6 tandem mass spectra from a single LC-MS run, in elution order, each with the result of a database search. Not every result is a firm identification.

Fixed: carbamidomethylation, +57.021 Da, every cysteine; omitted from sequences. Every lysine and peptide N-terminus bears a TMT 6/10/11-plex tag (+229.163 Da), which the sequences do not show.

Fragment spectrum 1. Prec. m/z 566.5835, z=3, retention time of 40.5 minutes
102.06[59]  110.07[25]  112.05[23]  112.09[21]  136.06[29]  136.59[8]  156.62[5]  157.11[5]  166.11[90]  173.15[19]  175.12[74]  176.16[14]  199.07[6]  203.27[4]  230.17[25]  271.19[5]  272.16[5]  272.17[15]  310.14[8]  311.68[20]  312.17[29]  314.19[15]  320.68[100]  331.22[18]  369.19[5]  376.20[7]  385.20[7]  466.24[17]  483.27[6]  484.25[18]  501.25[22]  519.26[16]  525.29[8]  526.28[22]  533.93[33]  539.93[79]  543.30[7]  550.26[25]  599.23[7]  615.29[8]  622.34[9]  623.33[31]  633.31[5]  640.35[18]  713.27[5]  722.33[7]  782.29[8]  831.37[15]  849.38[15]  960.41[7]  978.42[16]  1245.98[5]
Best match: S[Phospho]SDGGSEEPPDRR [65%]; SS[Phospho]DGGSEEPPDRR [30%]
These differ only in where the modification sits.
Source protein: Protein TANC2 (Tanc2, A2A690)
Protein positions: 21-33
Protein's organism: Mus musculus
Observed mass: 1696.729 Da
Annotated peaks, assuming the first:
* 175.12 = y1
* 331.22 = y2
* 166.11 = y2²⁺
* 543.30 = y4
* 272.16 = y4²⁺
* 640.35 = y5
* 320.68 = y5²⁺
* 385.20 = y6²⁺
* 550.26 = y10²⁺
* 599.23 = b3
* 713.27 = b5
* 157.11 = y1-H2O
* 314.19 = y2-NH3
* 525.29 = y4-H2O
* 526.28 = y4-NH3
* 622.34 = y5-H2O
* 623.33 = y5-NH3
* 311.68 = y5-H2O²⁺
* 312.17 = y5-NH3²⁺
* 376.20 = y6-H2O²⁺
* 501.25 = b3-H3PO4
* 615.29 = b5-H3PO4
* 782.29 = b6-H2O
* 831.37 = b7-H3PO4
* 960.41 = b8-H3PO4
* 533.93 = precursor-H3PO4³⁺
* 310.14 = int PPD
* 369.19 = int PDR
* 466.24 = int PPDR
* 102.06 = E immonium
* 112.09 = R-NH3 immonium
* 230.17 = tag ion

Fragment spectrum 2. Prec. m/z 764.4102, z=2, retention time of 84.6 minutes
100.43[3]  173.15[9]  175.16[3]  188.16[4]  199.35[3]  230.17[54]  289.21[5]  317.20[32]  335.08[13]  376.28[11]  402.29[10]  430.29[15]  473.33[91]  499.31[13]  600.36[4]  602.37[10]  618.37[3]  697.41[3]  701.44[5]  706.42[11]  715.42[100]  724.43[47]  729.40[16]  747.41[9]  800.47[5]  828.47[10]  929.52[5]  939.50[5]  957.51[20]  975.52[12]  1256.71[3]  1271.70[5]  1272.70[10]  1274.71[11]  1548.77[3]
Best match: SLS[Phospho]TEVEPK [90%]; SLST[Phospho]EVEPK [10%]
These differ only in where the modification sits.
Molecular formula: C58[13C]8H113N12[15N]2O24P
Mass error: +3.9 ppm
Matched intensity: 70%
Source protein: Testis-expressed protein 2 (Tex2, Q6ZPJ0)
Protein positions: 193-201
Protein's organism: Mus musculus
Observed mass: 1526.806 Da
Order taken from the database: S3-E5
Annotated peaks, assuming the first:
* 376.28 = y1
* 473.33 = y2
* 602.37 = y3
* 701.44 = y4
* 317.20 = b1
* 430.29 = b2
* 499.31 = b3-H3PO4
* 600.36 = b4-H3PO4
* 729.40 = b5-H3PO4
* 828.47 = b6-H3PO4
* 957.51 = b7-H3PO4
* 289.21 = a1
* 402.29 = a2
* 715.42 = precursor-H3PO4²⁺
* 230.17 = tag ion

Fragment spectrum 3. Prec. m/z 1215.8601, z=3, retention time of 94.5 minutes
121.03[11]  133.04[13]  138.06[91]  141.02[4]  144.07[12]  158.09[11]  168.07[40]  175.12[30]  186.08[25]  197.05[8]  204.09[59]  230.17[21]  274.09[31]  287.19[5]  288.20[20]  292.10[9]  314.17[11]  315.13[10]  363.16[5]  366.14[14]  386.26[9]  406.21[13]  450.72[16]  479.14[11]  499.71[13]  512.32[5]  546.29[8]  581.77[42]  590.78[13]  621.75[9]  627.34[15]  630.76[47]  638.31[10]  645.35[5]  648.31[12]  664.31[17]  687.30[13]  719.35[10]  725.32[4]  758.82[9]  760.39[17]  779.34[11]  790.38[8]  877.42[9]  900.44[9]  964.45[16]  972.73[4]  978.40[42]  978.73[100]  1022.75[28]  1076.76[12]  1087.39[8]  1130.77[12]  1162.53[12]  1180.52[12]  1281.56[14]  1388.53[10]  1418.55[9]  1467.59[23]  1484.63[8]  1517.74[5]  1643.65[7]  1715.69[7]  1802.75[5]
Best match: RGS[Phospho]DASDFDLLETQSACSDTSESSAAGGQGSSR [98%]
Molecular formula: C137[13C]4H227N43[15N]O65PS
Mass error: +5.8 ppm
Matched intensity: 37%
Source protein: Microtubule-actin cross-linking factor 1, isoforms 6/7 (Macf1, Q69ZZ9)
Protein positions: 3245-3277
Protein's organism: Mus musculus
Observed mass: 3644.558 Da
Order taken from the database: R1-D4, A5-D7, F8-D9, L11-A16, C17-D19, S21-E22, G27-Q29, G30-S32
Annotated peaks:
* 175.12 = y1
* 406.21 = y4
* 648.31 = y7
* 719.35 = y8
* 790.38 = y9
* 877.42 = y10
* 964.45 = y11
* 1180.52 = y13
* 1281.56 = y14
* 1643.65 = y17
* 725.32 = b4
* 363.16 = b4²⁺
* 499.71 = b7²⁺
* 630.76 = b9²⁺
* 687.30 = b10²⁺
* 158.09 = y1-NH3
* 512.32 = b3-H3PO4
* 627.34 = b4-H3PO4
* 314.17 = b4-H3PO4²⁺
* 779.34 = b5-NH3
* 900.44 = b7-H3PO4
* 450.72 = b7-H3PO4²⁺
* 1162.53 = b9-H3PO4
* 581.77 = b9-H3PO4²⁺
* 621.75 = b9-H2O²⁺
* 638.31 = b10-H3PO4²⁺
* 1517.74 = b12-H3PO4
* 133.04 = C(cam) immonium
* 230.17 = tag ion

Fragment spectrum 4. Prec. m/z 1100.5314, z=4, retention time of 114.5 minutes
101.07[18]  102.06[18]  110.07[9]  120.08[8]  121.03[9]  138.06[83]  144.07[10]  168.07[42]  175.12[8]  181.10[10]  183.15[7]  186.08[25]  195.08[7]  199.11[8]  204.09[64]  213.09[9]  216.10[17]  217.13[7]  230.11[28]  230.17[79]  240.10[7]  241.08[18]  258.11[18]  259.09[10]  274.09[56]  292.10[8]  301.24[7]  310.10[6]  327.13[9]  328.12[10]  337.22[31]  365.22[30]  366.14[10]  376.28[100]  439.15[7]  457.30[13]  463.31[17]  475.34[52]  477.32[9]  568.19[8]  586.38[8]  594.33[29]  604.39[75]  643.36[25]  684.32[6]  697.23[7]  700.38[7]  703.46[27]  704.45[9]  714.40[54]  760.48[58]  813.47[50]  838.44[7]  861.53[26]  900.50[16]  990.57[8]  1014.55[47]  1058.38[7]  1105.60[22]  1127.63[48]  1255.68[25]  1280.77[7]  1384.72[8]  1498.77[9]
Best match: VQGEAVSNIQENTQT[Phospho]PTVQEESEEEEVDETGVEVK [55%]; VQGEAVSNIQENTQTPTVQEES[Phospho]EEEEVDETGVEVK [15%]; VQGEAVSNIQENT[Phospho]QTPTVQEESEEEEVDETGVEVK [15%]; VQGEAVSNIQENTQTPT[Phospho]VQEESEEEEVDETGVEVK [10%]
These differ only in where the modification sits.
Source protein: Nascent polypeptide-associated complex subunit alpha (Naca, Q60817)
Protein positions: 145-179
Protein's organism: Mus musculus
Observed mass: 4398.096 Da
Annotated peaks, assuming the first:
* 376.28 = y1
* 475.34 = y2
* 604.39 = y3
* 703.46 = y4
* 760.48 = y5
* 861.53 = y6
* 990.57 = y7
* 1105.60 = y8
* 457.30 = b2
* 643.36 = b4
* 714.40 = b5
* 813.47 = b6
* 900.50 = b7
* 1014.55 = b8
* 1127.63 = b9
* 1255.68 = b10
* 1498.77 = b12
* 586.38 = y3-H2O
* 594.33 = y9-NH3²⁺
* 301.24 = a1
* 181.10 = int PT-H2O
* 199.11 = int PT
* 216.10 = int NT
* 230.11 = int TQ
* 240.10 = int QE-H2O
* 241.08 = int EE-H2O
* 258.11 = int QE
* 259.09 = int EE
* 684.32 = int PTVQEE
* 101.07 = Q immonium
* 102.06 = E immonium
* 230.17 = tag ion

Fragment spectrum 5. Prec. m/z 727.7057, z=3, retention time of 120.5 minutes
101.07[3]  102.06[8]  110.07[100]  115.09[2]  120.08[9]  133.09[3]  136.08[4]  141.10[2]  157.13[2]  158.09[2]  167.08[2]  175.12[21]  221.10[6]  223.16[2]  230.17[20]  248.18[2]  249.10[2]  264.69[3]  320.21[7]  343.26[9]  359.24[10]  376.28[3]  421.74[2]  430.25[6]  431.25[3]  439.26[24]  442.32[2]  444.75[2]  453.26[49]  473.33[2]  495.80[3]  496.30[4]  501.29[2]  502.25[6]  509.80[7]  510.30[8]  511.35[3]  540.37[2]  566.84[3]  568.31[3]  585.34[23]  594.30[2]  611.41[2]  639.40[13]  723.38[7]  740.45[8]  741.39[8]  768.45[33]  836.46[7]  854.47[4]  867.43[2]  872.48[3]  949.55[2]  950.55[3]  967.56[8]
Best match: LVS[Phospho]QEHLLLSS[Phospho]PEALR [85%]; LVS[Phospho]QEHLLLS[Phospho]SPEALR [15%]
These differ only in where the modification sits.
Molecular formula: C87[13C]4H156N23[15N]O33P2
Mass error: +4.9 ppm
Matched intensity: 71%
Source protein: Protein shisa-7 (Shisa7, Q8C3Q5)
Protein positions: 428-443
Protein's organism: Mus musculus
Observed mass: 2180.095 Da
Order taken from the database: S3-H6, L7-S11, P12-E13, A14-L15
Annotated peaks, assuming the first:
* 175.12 = y1
* 359.24 = y3
* 585.34 = y5
* 343.26 = b1
* 442.32 = b2
* 502.25 = b6²⁺
* 158.09 = y1-NH3
* 568.31 = y5-NH3
* 741.39 = y7-H3PO4
* 854.47 = y8-H3PO4
* 967.56 = y9-H3PO4
* 511.35 = b3-H3PO4
* 639.40 = b4-H3PO4
* 768.45 = b5-H3PO4
* 453.26 = b6-H3PO4²⁺
* 509.80 = b7-H3PO4²⁺
* 101.07 = Q immonium
* 102.06 = E immonium
* 110.07 = H immonium
* 230.17 = tag ion
* 510.30 = b7-H3PO4²⁺ 13C

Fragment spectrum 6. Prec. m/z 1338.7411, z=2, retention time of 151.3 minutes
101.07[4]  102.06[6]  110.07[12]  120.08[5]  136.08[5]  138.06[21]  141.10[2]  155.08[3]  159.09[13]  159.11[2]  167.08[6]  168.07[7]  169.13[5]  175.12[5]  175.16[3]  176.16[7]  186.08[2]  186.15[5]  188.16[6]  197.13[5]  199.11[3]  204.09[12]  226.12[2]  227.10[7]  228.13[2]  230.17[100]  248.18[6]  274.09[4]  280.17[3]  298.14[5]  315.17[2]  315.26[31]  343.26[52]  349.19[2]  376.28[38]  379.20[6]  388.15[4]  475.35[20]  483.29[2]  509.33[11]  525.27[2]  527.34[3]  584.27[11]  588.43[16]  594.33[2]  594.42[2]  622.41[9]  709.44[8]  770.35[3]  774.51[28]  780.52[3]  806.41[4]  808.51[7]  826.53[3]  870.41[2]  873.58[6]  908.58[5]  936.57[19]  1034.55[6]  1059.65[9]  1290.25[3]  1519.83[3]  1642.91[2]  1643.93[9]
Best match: LPSLS[Phospho]VQPVSNADWVWLVK [75%]; LPS[Phospho]LSVQPVSNADWVWLVK [25%]
These differ only in where the modification sits.
Source protein: Brefeldin A-inhibited guanine nucleotide-exchange protein 3 (Arfgef3, Q3UGY8)
Protein positions: 1879-1897
Protein's organism: Mus musculus
Observed mass: 2675.468 Da
Annotated peaks, assuming the first:
* 376.28 = y1
* 475.35 = y2
* 588.43 = y3
* 774.51 = y4
* 873.58 = y5
* 1059.65 = y6
* 1642.91 = y12
* 343.26 = b1
* 527.34 = b3
* 1034.55 = b7
* 509.33 = b3-H2O
* 622.41 = b4-H2O
* 709.44 = b5-H3PO4
* 808.51 = b6-H3PO4
* 936.57 = b7-H3PO4
* 1519.83 = b13-H3PO4
* 315.26 = a1
* 169.13 = int PV-CO
* 197.13 = int PV
* 226.12 = int QP
* 228.13 = int VQ
* 388.15 = int SNAD
* 584.27 = int PVSNAD
* 101.07 = Q immonium
* 159.09 = W immonium
* 230.17 = tag ion

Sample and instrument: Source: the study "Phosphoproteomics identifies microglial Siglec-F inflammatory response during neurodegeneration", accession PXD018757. The sample analysed here came from Mus musculus. Experimental condition: method: TMT labelled, phosphopeptide enrichment, LC-MS/MS. Cleaved with trypsin. Frag. method: HCD.